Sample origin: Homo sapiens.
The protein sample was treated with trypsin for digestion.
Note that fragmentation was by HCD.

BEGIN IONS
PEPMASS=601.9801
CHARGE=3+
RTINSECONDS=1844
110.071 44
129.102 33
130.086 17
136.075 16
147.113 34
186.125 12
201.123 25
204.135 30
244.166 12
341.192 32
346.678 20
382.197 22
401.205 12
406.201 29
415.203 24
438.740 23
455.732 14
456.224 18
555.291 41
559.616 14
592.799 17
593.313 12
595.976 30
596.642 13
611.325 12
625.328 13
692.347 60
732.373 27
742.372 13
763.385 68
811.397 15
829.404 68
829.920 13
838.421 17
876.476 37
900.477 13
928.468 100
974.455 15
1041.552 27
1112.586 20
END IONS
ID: (ac)-ANIRNMSVIAHVDHGK [near certain, 99%]
Mods: acetylation on the N-terminus
Monoisotopic mass: 1802.9210 Da
Mass error: -1.4 ppm
Share of listed intensity explained: 86%
Organism: Homo sapiens
Precursor neutral mass: 1802.918 Da
Residues the ladder does not order: A1-N5
Fragment assignments:
  147.113 y1 +K
  204.135 y2 +G
  341.192 y3 +H
  456.224 y4 +D
  555.291 y5 +V
  692.347 y6 +H
  346.678 y6^2
  763.385 y7 +A
  382.197 y7^2
  876.476 y8 +I
  438.740 y8^2
  611.325 b5
  742.372 b6 +M
  829.404 b7 +S
  415.203 b7^2
  928.468 b8 +V
  1041.552 b9 +I
  1112.586 b10 +A
  625.328 b11^2 +H
  732.373 b13^2 +VD
  129.102 y1-H2O
  130.086 y1-NH3
  186.125 y2-H2O
  593.313 b5-H2O
  811.397 b7-H2O
  406.201 b7-H2O^2
  455.732 b8-H2O^2
  900.477 a8
  595.976 precursor-H2O^3
  110.071 immonium H